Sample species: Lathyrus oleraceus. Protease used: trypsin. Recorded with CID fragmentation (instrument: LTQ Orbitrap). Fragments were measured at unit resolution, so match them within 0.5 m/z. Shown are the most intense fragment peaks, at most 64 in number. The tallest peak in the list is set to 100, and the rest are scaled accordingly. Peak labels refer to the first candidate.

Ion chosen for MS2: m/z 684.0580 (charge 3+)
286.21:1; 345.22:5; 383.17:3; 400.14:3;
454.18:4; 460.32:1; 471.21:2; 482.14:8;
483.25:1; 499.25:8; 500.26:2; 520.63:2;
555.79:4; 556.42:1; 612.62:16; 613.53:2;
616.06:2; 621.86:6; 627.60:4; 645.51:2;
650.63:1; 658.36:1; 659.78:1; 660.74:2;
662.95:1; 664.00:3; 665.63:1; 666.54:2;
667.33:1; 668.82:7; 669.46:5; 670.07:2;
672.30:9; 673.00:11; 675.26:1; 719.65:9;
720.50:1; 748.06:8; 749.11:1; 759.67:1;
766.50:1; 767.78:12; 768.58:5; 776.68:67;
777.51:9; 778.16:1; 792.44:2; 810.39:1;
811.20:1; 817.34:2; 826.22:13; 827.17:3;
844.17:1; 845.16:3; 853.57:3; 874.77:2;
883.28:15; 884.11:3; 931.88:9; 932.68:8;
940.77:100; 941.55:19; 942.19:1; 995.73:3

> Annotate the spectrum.
y3 at 345.22, b4-NH3 at 383.17, b4 at 400.14, b5-NH3 at 482.14, b5-NH3 M+1 at 483.25, b5 at 499.25, b5 M+1 at 500.26, y11++ at 555.79, y12++ at 612.62, y13++ at 668.82, y14++ at 719.65, y15-H2O++ or y15-NH3++ at 767.78, y15++ at 776.68, y16++ at 826.22, y17++ at 883.28, y18-H2O++ or y18-NH3++ at 931.88, y18++ at 940.77

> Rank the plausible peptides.
AVDNVNTIIAPALIGKDPTK
ID confidence: almost certain

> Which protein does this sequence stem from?
phosphopyruvate hydratase (KIW84_031434, A0A9D4XT24, Pisum sativum), residues 66 to 85.

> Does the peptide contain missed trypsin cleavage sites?
Yes, 1: after K16.